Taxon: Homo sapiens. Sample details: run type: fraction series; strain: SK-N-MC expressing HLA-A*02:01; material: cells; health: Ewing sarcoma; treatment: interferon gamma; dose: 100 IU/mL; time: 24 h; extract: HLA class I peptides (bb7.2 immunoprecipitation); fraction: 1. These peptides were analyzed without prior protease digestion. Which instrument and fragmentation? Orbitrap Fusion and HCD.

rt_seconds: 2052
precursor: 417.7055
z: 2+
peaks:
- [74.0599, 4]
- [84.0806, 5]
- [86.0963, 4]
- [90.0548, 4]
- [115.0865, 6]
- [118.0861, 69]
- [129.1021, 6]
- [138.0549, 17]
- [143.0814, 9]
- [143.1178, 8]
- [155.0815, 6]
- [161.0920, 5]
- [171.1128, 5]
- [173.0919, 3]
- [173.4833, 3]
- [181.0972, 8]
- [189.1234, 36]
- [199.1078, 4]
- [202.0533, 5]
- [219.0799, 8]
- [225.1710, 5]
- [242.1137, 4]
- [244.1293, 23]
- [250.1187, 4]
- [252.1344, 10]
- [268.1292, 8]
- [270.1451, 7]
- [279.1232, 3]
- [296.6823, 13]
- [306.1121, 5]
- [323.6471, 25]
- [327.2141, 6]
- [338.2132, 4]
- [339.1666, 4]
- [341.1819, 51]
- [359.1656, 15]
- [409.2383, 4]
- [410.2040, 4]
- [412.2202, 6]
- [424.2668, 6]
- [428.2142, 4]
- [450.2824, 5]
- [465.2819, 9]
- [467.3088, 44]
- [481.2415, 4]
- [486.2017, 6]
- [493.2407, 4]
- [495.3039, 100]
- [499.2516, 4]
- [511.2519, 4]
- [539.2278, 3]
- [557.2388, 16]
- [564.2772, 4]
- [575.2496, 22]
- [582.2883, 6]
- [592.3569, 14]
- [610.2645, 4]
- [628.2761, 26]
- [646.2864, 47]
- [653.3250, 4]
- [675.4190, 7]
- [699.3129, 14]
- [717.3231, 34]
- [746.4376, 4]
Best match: AM[+15.9949]SPTAAAV
ID confidence: 99%
PTMs: oxidation on M2 | Theoretical neutral mass: 833.3953 Da | Mass error: +1.4 ppm | Bonds covered: 5 of 8 | Protein's organism: Homo sapiens | Order taken from the database: A1-M2, P4-A6
Assignments:
mz,ion
74.0599,imm. T
118.0861,y1
155.0815,b2-CH4SO
171.1128,y2-H2O
189.1234,y2
219.0799,b2
242.1137,b3-CH4SO
252.1344,internal PTA-H2O
270.1451,internal PTA
306.1121,b3
339.1666,b4-CH4SO
486.2017,b5-H2O
511.2519,b6-CH4SO
557.2388,b6-H2O
575.2496,b6
582.2883,b7-CH4SO
628.2761,b7-H2O
646.2864,b7
653.3250,b8-CH4SO
699.3129,b8-H2O
717.3231,b8
Probably mixed in: RLGPAPPGA (2+), giving y1 90.0548, y3 244.1293, b3 327.2141, y4 341.1819, y5 412.2202, b4 424.2668, b5 495.3039, b6 592.3569